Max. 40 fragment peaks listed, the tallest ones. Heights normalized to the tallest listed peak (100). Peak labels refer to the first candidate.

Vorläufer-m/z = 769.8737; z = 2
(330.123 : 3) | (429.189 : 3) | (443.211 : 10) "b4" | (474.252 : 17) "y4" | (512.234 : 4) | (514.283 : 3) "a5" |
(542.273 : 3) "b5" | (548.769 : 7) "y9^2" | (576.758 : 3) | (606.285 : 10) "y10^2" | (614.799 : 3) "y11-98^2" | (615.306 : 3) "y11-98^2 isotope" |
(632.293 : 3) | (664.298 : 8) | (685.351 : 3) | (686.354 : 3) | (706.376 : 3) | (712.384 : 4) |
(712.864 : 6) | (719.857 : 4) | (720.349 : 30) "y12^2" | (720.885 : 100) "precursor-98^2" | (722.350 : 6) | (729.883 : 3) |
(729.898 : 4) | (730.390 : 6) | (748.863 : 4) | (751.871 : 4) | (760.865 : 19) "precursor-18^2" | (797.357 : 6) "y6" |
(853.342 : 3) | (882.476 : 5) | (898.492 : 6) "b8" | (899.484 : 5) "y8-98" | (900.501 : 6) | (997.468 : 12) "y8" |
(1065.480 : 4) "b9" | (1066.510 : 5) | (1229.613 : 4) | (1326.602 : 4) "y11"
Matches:
1. VLDDVSIRS(+79.97)PETK	0.98
PTMs: phosphorylation on S9
Calculated monoisotopic mass: 1537.7389 Da
Intensity explained: 71%
Bond coverage: 8 of 12
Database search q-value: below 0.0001
Protein: Nucleosome-remodeling factor subunit BPTF (BPTF, Q12830)
Residues: 1292-1304
Taxon: Homo sapiens
Residues whose order the peaks leave open: S6-I7, P10-K13

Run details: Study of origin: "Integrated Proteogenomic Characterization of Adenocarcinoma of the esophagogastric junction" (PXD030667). Source organism: Homo sapiens. The proteins were cleaved with trypsin. Run on autoflex.